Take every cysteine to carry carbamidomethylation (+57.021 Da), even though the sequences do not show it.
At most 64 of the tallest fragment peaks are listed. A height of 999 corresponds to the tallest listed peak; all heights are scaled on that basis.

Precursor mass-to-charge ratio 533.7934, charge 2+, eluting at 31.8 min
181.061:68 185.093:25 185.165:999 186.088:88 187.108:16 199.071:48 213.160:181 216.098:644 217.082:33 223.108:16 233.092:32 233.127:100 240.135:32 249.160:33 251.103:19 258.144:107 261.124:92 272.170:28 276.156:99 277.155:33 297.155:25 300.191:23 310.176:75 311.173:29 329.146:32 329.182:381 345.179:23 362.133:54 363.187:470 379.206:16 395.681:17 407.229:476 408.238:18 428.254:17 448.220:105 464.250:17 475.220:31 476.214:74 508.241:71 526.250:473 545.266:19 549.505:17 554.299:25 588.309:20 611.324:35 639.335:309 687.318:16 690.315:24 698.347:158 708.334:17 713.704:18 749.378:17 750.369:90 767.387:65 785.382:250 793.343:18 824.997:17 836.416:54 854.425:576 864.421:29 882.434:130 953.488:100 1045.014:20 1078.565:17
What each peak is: 185.165 is a2 | 187.108 is VS internal | 199.071 is SE-H2O internal | 213.160 is b2 | 216.098 is SQ internal | 217.082 is SE internal | 223.108 is YS-CO internal | 233.092 is YS-H2O internal | 249.160 is LY-CO internal | 251.103 is YS internal | 258.144 is y2-H2O | 276.156 is y2 | 277.155 is LY internal | 300.191 is b3 | 311.173 is SQL-H2O internal | 329.182 is SQL internal | 345.179 is y3-H2O | 363.187 is y3 | 428.254 is b4 | 508.241 is y4-H2O | 526.250 is y4 | 639.335 is y5 | 749.378 is y6-H2O | 750.369 is y6-NH3 | 767.387 is y6 | 836.416 is y7-H2O | 854.425 is y7 | 953.488 is y8
Candidates, best first:
- LVSQLYSEK, probability 0.99
Molecular formula: C48H79N11O16; Calculated monoisotopic mass: 1065.5706 Da; Precursor error: +1.5 ppm; Cleavages seen: 7 of 8; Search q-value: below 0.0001; From protein: GTP-binding protein (LMXM_08_29_2200, E9ALK3); Order taken from the database: E8-K9
Looks chimeric with: ANPSSGFPYK (2+, m/z 534.26): 186.088 is b2 | 310.176 is y2 | 407.229 is y3 | 554.299 is y4 | 698.347 is y6 | 785.382 is y7 | 882.434 is y8

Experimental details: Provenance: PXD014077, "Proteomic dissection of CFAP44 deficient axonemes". The sample comes from Leishmania mexicana MHOM/GT/2001/U1103. Conditions of this sample: strain: MHOM/GT/2001/U1103 Cas9 T7; material: flagellar skeletons (axonemes) of promastigotes; genotype: parental (Cas9 T7); extract: detergent- and salt-insoluble flagellar skeleton fraction. Protease: trypsin. MS/MS on Q Exactive, fragmentation by HCD.